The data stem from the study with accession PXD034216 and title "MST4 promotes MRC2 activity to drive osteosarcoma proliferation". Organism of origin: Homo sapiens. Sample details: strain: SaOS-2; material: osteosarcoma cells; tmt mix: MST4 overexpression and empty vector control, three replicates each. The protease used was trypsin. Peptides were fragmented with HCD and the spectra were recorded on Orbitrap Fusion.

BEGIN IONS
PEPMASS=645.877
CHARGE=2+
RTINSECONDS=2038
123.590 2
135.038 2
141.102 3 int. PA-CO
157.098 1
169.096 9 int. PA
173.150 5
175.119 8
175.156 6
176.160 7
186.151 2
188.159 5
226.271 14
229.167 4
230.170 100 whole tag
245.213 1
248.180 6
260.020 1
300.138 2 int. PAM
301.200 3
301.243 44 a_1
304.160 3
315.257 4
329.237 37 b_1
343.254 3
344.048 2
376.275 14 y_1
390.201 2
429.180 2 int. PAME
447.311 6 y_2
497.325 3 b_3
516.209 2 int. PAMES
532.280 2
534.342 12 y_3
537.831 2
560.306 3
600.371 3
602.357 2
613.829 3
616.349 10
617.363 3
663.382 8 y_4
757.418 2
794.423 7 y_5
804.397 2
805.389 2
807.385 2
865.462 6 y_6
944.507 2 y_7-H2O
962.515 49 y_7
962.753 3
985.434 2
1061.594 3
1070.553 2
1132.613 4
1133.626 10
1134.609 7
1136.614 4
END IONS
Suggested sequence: (+229.16)-VPAMESAK(+229.16) 0.99
Bond coverage: 7 of 7 | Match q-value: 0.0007 | Organism: Homo sapiens | Precursor neutral mass: 1289.739 Da